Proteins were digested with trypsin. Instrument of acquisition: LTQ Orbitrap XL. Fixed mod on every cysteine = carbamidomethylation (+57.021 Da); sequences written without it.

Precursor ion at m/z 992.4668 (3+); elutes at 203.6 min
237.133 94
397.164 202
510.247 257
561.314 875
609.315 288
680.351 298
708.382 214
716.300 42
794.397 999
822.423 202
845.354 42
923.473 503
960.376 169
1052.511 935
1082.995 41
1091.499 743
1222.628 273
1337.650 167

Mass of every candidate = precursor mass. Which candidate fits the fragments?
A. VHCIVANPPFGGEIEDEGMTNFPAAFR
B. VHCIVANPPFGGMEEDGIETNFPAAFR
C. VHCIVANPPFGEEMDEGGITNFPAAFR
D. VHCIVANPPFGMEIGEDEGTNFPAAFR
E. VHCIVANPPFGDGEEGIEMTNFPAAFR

B.

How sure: confident
Annotated peaks: 237.133 (b2), 397.164 (b3), 510.247 (b4), 561.314 (y5), 609.315 (b5), 680.351 (b6), 708.382 (y6), 794.397 (b7), 822.423 (y7), 923.473 (y8), 1052.511 (y9), 1082.995 (y20-17^2), 1091.499 (y20^2), 1222.628 (y11), 1337.650 (y12)